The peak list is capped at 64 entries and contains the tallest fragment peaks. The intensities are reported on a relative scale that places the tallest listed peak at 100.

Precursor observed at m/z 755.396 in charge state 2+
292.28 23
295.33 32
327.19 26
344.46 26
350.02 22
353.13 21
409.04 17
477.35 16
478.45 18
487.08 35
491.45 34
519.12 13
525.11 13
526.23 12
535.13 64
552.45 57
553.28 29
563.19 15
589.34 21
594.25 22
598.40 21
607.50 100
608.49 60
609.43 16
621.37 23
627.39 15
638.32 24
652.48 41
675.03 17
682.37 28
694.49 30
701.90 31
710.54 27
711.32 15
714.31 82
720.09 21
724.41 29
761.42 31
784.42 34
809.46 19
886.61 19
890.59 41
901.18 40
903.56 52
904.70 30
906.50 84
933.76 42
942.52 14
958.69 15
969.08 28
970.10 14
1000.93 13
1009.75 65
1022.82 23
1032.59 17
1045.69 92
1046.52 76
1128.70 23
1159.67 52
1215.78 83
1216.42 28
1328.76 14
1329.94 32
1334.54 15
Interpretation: KYDAEPIDIIGLY
Posterior probability: 0.99
Modified residues: none | Molecular formula: C71H108N14O22 | Intensity explained: 27% | Source protein: Ribonuclease A-domain domain-containing protein (A0A8D0QG09) | Location: 190-202 | Taxon: Sus scrofa | Measured neutral mass: 1508.777 Da | Order not fixed by the main ion series: K1-Y2, D3-A4, P6-I9, I10-G11
Assignments: {"292.28": "b2", "295.33": "y2", "478.45": "b4", "589.34": "b5-H2O", "607.50": "b5", "903.56": "y8", "904.70": "y8 isotope", "1032.59": "y9", "1045.69": "b9", "1046.52": "b9 isotope", "1215.78": "b11", "1328.76": "b12"}

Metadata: Sample organism: Sus scrofa domesticus. SDS protein extraction, SDS-PAGE (4-20%) cut into 20 bands, in-gel digestion, C18 zip-tip cleanup; nanoLC (PepMap C18 50 cm, 90 min gradient) on LTQ Orbitrap Velos, positive DDA top-20 CID. Sample conditions: strain: Pietrain; material: epididymal spermatozoa; health: mature fertile; fraction: gel band 15; extract: SDS extraction, SDS-PAGE in-gel tryptic digest. Peptides were generated by digestion with trypsin. Mass spectrometer: LTQ Orbitrap Velos. Fragmentation method: CID. Fragment m/z values are accurate only to about 0.5.